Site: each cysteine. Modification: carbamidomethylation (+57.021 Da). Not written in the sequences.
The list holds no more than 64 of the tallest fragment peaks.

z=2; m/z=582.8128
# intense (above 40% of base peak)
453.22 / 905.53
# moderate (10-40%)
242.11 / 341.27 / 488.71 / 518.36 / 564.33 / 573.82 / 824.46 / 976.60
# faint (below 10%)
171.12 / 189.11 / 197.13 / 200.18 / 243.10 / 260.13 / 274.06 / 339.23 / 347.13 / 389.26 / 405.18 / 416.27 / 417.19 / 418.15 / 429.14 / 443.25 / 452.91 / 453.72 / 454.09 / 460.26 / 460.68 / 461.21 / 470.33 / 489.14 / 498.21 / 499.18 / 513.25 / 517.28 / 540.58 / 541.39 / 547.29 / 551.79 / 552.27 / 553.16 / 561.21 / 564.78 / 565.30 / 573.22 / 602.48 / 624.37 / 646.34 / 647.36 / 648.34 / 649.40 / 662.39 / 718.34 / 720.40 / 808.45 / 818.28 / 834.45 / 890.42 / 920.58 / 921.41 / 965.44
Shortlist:
  TSAPPVAAEPPK	0.99
Formula: C52H85N13O17 | Calculated monoisotopic mass: 1163.6186 Da | Precursor error: -6.5 ppm | Matched intensity: 67% | Bonds covered: 7 of 11 | From protein: RRM domain-containing protein (AB1Y20_010850, A0AB34ISK9) | Protein positions: 131-142 | Neutral mass: 1163.611 Da
Peak annotations:
- y9^2+ or y4-NH3, 453.22
- y9, 905.53
- precursor-H2O^2+, 573.82
- y10^2+, 488.71
- y10, 976.60
- y3, 341.27
- b3-H2O, 242.11
- b9, 824.46
- y8, 808.45
- b3, 260.13
- b2, 189.11
- b10, 921.41
- y4, 470.33
- b2-H2O, 171.12
- y5, 541.39
- b7, 624.37

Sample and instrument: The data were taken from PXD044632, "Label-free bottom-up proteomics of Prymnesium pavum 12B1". Derived from Prymnesium parvum. Recorded for this sample: strain: 12B1; material: lyophilized cell pellet; extract: tryptic peptides (urea/SDS lysate). Proteolysis: trypsin. Measured on Orbitrap Fusion (CID). Fragment m/z values are accurate only to about 0.5.